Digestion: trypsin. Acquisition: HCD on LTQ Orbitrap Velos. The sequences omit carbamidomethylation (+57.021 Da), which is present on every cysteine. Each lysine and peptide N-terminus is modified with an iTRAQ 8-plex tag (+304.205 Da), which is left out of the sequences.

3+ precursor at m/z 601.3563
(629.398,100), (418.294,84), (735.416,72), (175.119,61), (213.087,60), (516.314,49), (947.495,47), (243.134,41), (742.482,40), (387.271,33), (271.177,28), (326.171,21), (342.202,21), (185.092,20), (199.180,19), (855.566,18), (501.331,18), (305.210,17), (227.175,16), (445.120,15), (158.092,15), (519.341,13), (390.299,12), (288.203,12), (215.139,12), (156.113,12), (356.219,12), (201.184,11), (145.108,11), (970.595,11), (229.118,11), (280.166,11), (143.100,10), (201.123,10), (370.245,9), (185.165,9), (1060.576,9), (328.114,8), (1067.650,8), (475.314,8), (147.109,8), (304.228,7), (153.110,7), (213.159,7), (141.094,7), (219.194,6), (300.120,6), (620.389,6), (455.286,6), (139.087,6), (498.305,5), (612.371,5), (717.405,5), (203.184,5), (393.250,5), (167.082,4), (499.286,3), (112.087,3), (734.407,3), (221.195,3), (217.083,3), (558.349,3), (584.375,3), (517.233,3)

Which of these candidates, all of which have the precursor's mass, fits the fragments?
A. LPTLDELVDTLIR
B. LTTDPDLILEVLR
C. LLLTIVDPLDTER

LTTDPDLILEVLR, labeled B.

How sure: high, 99%
Annotated peaks: 112.087 [immonium R-NH3]; 158.092 [y1-NH3]; 175.119 [y1]; 185.092 [internal DP-CO]; 185.165 [internal VL-CO]; 199.180 [internal LI-CO]; 201.123 [internal DL-CO]; 213.087 [internal DP]; 213.159 [internal VL]; 215.139 [internal LE-CO]; 217.083 [internal TD]; 227.175 [internal LI]; 229.118 [internal DL]; 243.134 [internal LE]; 271.177 [y2-NH3]; 288.203 [y2]; 305.210 [intact tag]; 326.171 [internal PDL]; 328.114 [internal DPD]; 342.202 [internal DLI]; 356.219 [internal ILE]; 370.245 [y3-NH3]; 387.271 [y3]; 390.299 [a1]; 418.294 [b1]; 455.286 [internal DLIL]; 498.305 [y4-H2O]; 499.286 [y4-NH3]; 501.331 [b2-H2O]; 516.314 [y4]; 519.341 [b2]; 612.371 [y5-NH3]; 620.389 [b3]; 629.398 [y5]; 717.405 [b4-H2O]; 735.416 [b4]; 742.482 [y6]; 855.566 [y7]; 947.495 [b6]; 970.595 [y8]; 1060.576 [b7]; 1067.650 [y9]